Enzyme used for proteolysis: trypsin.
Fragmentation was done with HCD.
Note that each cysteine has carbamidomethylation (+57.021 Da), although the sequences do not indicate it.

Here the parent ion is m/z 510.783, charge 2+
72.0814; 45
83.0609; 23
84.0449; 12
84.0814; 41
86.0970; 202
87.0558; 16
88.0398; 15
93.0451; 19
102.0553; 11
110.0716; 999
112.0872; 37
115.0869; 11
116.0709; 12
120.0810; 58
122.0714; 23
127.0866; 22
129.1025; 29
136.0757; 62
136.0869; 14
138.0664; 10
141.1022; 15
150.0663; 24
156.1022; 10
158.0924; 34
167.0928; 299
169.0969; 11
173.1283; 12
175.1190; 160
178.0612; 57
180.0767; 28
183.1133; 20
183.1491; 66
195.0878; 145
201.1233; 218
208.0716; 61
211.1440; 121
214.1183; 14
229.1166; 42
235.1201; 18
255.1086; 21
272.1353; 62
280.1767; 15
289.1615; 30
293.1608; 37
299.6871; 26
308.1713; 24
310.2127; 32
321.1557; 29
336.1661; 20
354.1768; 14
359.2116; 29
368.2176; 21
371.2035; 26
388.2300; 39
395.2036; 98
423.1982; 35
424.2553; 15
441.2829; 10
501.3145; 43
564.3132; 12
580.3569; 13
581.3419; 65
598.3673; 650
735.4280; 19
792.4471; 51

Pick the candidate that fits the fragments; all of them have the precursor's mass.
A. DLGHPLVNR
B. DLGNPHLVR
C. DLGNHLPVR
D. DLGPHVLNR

DLGHPLVNR (A). The b and y ions that match come to 11 for A, 5 for B, 5 for C and 7 for D.

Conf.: confident, 99%
Assigned peaks: 72.0814 -> imm V; 86.0970 -> imm L/I; 87.0558 -> imm N; 88.0398 -> a1; 110.0716 -> imm H; 112.0872 -> imm R-17; 158.0924 -> y1-17; 167.0928 -> internal GH-28; 175.1190 -> y1; 183.1491 -> internal PL-28; 195.0878 -> internal GH; 201.1233 -> a2; 211.1440 -> internal PL; 214.1183 -> internal VN; 229.1166 -> b2; 235.1201 -> internal HP; 272.1353 -> y2-17; 289.1615 -> y2; 299.6871 -> y5^2; 308.1713 -> internal LGH; 310.2127 -> internal PLV; 368.2176 -> y6^2; 371.2035 -> y3-17; 388.2300 -> y3; 395.2036 -> a4; 423.1982 -> b4; 424.2553 -> internal PLVN; 501.3145 -> y4; 581.3419 -> y5-17; 598.3673 -> y5; 735.4280 -> y6; 792.4471 -> y7